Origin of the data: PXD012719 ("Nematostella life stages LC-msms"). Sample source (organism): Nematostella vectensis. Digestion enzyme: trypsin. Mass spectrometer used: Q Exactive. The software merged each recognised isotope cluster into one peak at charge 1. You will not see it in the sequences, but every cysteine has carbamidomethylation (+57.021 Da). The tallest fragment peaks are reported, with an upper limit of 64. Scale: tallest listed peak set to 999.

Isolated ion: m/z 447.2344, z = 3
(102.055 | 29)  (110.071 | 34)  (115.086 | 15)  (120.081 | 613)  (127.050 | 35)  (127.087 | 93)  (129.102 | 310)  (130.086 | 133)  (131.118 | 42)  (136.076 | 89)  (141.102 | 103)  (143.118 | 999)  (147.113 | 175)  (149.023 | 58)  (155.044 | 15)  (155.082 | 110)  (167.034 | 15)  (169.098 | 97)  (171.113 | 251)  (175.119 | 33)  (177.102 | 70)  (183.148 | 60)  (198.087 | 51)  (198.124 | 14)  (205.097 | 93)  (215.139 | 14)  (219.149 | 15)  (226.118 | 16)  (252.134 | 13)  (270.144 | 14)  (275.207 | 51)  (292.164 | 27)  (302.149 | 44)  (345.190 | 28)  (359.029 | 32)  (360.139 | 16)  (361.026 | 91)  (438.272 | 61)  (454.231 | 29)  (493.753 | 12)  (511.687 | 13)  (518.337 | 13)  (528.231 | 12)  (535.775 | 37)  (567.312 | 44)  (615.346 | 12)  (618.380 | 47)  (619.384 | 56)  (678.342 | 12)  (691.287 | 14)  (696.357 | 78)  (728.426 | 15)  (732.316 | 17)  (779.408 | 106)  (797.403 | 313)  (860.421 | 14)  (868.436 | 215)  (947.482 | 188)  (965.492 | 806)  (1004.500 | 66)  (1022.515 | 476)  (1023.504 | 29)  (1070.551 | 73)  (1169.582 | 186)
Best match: AVFGPATEEYKK
Confidence: high, 99%
Mods: none
Molecular formula: C62H94N14O19
Intensity explained: 85%
Cleavages seen: 10 of 11
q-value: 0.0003
Organism: Nematostella vectensis
Residues whose order the peaks leave open: A1-V2
Assigned peaks: Imm-E (102.055), Imm-F (120.081), int GP-CO (127.087), y1-H2O+ (129.102), y1-NH3+ (130.086), Imm-Y (136.076), int PA-CO (141.102), a2+ (143.118), y1+ (147.113), int GP (155.082), int PA (169.098), b2+ (171.113), int FG-CO (177.102), int FG (205.097), int GPA (226.118), int PAT-H2O (252.134), int PAT (270.144), y2+ (275.207), int YK (292.164), int FGP (302.149), int TEE (360.139), y3+ (438.272), int PATEE (528.231), y4+ (567.312), y5-H2O+ (678.342), int PATEEY (691.287), y5+ (696.357), y6+ (797.403), y7+ (868.436), y8-H2O+ (947.482), y8+ (965.492), y9-H2O+ (1004.500), y9+ (1022.515), y10+ (1169.582)